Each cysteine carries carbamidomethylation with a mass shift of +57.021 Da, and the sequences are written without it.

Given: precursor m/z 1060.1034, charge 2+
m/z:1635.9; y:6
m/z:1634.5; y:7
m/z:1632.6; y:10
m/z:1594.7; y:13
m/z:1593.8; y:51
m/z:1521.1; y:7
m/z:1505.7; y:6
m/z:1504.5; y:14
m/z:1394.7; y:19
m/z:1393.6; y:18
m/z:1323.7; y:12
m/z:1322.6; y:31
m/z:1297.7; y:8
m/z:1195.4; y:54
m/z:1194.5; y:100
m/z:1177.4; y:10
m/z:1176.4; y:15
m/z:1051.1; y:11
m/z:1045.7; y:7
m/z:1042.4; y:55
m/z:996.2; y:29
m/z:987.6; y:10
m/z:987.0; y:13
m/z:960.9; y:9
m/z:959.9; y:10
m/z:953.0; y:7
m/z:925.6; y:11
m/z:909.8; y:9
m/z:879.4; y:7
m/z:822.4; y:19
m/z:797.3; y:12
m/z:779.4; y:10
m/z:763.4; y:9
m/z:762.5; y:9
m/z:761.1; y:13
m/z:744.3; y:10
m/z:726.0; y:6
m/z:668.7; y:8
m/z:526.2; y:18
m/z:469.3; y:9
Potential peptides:
1) SLGNILQAKPTSSPAKGPPQK 99%
Calculated mass: 2118.1797 Da
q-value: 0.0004
Protein match: Treacle protein (TCOF1, Q13428)
Protein positions: 571-591
Organism: Homo sapiens
Neutral mass: 2118.192 Da
Residues whose order the peaks leave open: S1-L2, G3-Q7, P10-T11, A15-K16, P18-Q20
Peak labels: 1194.5 (y12), 1195.4 (y12 M+1), 1593.8 (b16), 1322.6 (y13), 996.2 (y10), 822.4 (y8), 1394.7 (b14), 1393.6 (y14), 526.2 (y5), 1176.4 (y12-H2O), 1594.7 (b16 M+1), 987.0 (b20^2), 1323.7 (y13 M+1), 797.3 (b8), 925.6 (b9), 1051.1 (precursor-H2O^2), 959.9 (y19^2), 779.4 (b8-H2O), 1177.4 (y12-H2O M+1), 469.3 (y4), 1297.7 (b13)

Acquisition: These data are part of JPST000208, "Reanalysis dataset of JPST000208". The analysed material came from Homo sapiens. Conditions of this sample: material: cultured cells; health: colorectal cancer; mixed cell lines: SW480 (non-metastatic) and SW620 (metastatic). Cleavage enzyme: trypsin. The instrument was LTQ Orbitrap Velos. Fragment masses are of low resolution, good to about 0.5 m/z.